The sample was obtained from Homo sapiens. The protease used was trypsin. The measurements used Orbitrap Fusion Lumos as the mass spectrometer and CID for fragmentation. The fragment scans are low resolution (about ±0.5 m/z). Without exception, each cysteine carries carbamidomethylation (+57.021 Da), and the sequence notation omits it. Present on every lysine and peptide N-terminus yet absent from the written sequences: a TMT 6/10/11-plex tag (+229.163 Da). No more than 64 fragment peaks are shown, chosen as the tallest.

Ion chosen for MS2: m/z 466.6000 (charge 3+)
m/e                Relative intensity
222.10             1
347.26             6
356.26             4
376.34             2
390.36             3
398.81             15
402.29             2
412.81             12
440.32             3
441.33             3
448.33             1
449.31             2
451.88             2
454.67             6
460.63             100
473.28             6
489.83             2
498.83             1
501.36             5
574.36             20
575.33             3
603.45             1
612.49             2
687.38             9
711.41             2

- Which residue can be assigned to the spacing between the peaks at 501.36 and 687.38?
  With a residue mass of 186.08, tryptophan (W) matches the gap of 186.02.

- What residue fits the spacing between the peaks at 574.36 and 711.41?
  A gap of 137.05 fits histidine (H), residue mass 137.06.

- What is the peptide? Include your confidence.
  1. SLAWHTALNR (0.99)

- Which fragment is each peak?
  460.63 p-H2O 3+, 574.36 y5, 412.81 b5 2+, 687.38 b4, 347.26 y6-H2O 2+, 473.28 y4, 501.36 b3, 356.26 y6 2+, 575.33 y5 13C, 440.32 y7-H2O 2+, 489.83 b7-H2O 2+, 711.41 y6